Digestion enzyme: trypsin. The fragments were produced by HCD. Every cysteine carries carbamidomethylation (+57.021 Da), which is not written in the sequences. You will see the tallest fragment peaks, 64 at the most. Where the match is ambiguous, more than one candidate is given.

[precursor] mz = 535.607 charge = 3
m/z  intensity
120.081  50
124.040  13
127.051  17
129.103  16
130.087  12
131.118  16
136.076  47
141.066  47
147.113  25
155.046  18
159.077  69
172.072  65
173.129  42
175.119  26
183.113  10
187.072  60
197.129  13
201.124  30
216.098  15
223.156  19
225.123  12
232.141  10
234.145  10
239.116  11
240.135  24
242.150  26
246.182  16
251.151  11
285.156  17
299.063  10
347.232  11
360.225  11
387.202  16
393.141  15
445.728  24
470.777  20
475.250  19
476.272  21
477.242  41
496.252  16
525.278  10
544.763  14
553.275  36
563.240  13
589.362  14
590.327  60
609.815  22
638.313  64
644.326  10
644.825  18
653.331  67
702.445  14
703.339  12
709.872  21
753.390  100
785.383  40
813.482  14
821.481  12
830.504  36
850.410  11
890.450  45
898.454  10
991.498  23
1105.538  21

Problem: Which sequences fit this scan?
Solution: GEISLNTHYLSTNR
Match confidence: 0.99
Other possibilities: n/a

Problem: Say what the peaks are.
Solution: 136.076 imm. Y, 159.077 a_2, 173.129 internal-IS-CO, 175.119 y_1, 183.113 internal-IS-H2O, 187.072 b_2, 201.124 internal-IS, 216.098 internal-NT, 239.116 internal-TH, 445.728 y_7 2+, 477.242 y_4, 496.252 y_8 2+, 544.763 y_9-NH3 2+, 553.275 y_9 2+, 590.327 y_5, 609.815 y_10 2+, 644.326 y_11-H2O 2+, 653.331 y_11 2+, 709.872 y_12 2+, 753.390 y_6, 890.450 y_7, 991.498 y_8, 1105.538 y_9

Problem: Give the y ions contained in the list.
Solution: y1, y4, y5, y6, y7, y8, y9, y10, y11 and y12.